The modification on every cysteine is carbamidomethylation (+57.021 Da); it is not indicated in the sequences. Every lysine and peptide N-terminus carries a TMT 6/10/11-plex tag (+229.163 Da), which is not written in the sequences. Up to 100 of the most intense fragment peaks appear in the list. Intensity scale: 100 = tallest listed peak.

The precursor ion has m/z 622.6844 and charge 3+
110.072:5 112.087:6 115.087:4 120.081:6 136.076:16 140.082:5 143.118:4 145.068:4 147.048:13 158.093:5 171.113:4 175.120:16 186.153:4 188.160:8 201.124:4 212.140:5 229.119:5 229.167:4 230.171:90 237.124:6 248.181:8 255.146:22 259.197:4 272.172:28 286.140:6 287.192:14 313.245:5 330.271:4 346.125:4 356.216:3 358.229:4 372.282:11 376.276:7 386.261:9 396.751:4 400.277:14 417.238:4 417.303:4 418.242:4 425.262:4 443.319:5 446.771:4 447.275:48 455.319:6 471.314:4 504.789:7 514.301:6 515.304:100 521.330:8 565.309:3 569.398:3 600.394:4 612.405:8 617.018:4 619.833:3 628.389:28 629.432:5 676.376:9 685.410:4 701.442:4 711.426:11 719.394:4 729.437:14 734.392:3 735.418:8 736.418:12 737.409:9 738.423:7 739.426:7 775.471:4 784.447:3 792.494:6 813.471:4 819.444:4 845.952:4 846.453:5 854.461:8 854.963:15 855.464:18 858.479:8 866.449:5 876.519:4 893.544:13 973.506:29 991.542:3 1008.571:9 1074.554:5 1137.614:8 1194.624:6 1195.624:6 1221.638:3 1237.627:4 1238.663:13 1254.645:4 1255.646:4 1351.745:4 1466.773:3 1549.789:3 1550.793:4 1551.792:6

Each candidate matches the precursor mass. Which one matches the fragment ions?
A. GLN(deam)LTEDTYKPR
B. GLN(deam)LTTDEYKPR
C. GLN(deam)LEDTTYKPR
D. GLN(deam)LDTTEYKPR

Answer: A (GLN(deam)LTEDTYKPR).

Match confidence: 99%
Annotation: imm(R-NH3) at 112.087; imm(Y) at 136.076; y(1)-NH3+ at 158.093; y(1)+ at 175.120; LN(deam)-CO internal at 201.124; LN(deam) internal at 229.119; cleaved tag at 230.171; y(2)-NH3+ at 255.146; a(1)+ at 259.197; y(2)+ at 272.172; b(1)+ at 287.192; TED internal at 346.125; a(2)+ at 372.282; y(4)++ at 396.751; b(2)+ at 400.277; y(5)++ at 447.275; KP internal at 455.319; y(6)++ at 504.789; b(3)+ at 515.304; YK internal at 521.330; a(4)+ at 600.394; y(3)-NH3+ at 612.405; y(8)++ at 619.833; b(4)+ at 628.389; y(3)+ at 629.432; y(9)++ at 676.376; a(5)+ at 701.442; b(5)-H2O+ at 711.426; b(5)+ at 729.437; DTYK internal at 737.409; DTYK internal iso1 at 738.423; y(4)-NH3+ at 775.471; y(4)+ at 792.494; b(6)+ at 858.479; y(5)-NH3+ at 876.519; y(5)+ at 893.544; b(7)+ at 973.506; y(6)-NH3+ at 991.542; y(6)+ at 1008.571; b(8)+ at 1074.554; y(7)+ at 1137.614; y(8)-NH3+ at 1221.638; b(9)+ at 1237.627; y(8)+ at 1238.663; y(9)+ at 1351.745; y(10)+ at 1466.773